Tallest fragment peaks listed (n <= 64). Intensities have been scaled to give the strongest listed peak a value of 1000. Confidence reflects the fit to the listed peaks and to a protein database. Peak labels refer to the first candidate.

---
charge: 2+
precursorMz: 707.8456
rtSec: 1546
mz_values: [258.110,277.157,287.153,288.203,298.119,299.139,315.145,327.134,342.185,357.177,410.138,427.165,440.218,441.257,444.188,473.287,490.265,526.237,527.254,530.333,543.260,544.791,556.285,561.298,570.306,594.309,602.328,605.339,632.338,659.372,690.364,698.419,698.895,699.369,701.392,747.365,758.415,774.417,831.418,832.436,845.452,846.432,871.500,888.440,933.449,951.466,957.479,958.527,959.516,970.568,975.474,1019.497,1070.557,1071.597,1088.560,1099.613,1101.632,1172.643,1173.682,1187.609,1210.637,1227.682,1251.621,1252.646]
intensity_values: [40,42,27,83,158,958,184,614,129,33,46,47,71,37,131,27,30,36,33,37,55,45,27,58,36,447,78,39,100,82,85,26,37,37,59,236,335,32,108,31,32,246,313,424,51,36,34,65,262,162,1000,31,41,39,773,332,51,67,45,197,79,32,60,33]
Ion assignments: 277.157 is int YL; 288.203 is y2; 299.139 is a2; 327.134 is b2; 440.218 is b3; 527.254 is b4; 530.333 is y4; 659.372 is y5; 831.418 is y7; 888.440 is y8; 975.474 is y9; 1070.557 is y10-H2O; 1088.560 is y10; 1251.621 is y11
Putative peptide: YYLSGGDELELR (confidence 99%)
Mods: none
Monoisotopic mass: 1413.6776 Da
Explained intensity: 47%
Cleavages seen: 8 of 11
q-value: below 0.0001
Source protein: M23 peptidase domain protein (MXAN_3554, Q1D6H6)
Residues: 218-229
Precursor neutral mass: 1413.677 Da
Residues whose order the peaks leave open: G6-D7, L9-E10, L11-R12

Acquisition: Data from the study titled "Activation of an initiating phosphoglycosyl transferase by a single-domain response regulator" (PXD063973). Sample source (organism): Myxococcus xanthus DK 1622. Conditions of this sample: strain: DK1622 background; material: cells. Peptides were produced with trypsin as the protease. Which instrument and fragmentation? Orbitrap Exploris 480 and HCD.